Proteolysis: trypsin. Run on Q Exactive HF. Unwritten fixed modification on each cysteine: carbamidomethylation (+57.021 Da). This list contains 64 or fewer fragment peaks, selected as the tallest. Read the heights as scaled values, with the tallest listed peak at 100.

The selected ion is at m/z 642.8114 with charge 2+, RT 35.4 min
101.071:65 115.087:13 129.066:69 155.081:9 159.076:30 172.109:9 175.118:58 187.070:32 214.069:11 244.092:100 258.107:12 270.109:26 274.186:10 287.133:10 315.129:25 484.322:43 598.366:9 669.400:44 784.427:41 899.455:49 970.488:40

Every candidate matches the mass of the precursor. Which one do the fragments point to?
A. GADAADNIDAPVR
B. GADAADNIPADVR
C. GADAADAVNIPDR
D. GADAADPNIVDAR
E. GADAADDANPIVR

E
The matched b and y ions number 8 for A, 8 for B, 7 for C, 7 for D and 11 for E.

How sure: 0.99
Fragment annotation: {"175.118": "y1", "274.186": "y2", "484.322": "y4", "598.366": "y5", "669.400": "y6", "784.427": "y7", "899.455": "y8", "970.488": "y9", "129.066": "b2", "244.092": "b3", "315.129": "b4", "101.071": "a2", "287.133": "a4", "159.076": "internal-AD-CO", "187.070": "internal-AD", "258.107": "internal-ADA"}